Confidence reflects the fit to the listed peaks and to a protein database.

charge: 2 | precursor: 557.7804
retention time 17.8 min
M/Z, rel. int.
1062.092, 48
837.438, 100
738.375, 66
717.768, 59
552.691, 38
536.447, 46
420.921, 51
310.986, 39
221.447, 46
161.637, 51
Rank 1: NYVGTEIYR
P(correct): 0.90
Chemical formula: C50H75N13O16
Calculated monoisotopic mass: 1113.5455 Da
Precursor error: +0.7 ppm
Bonds covered: 2 of 8
From protein: V-ATPase E-subunit VatE (CPZ25_004445, A0A4P9CD55)
Protein positions: 64-72
Neutral mass: 1113.546 Da
What each peak is: y6 at 738.375 | y7 at 837.438

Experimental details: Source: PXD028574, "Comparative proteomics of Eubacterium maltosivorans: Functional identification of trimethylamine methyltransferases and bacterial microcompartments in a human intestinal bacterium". Sample from Eubacterium maltosivorans. Proteolytic enzyme: trypsin. Fragmentation was carried out by HCD, with Orbitrap Exploris 480 as the instrument.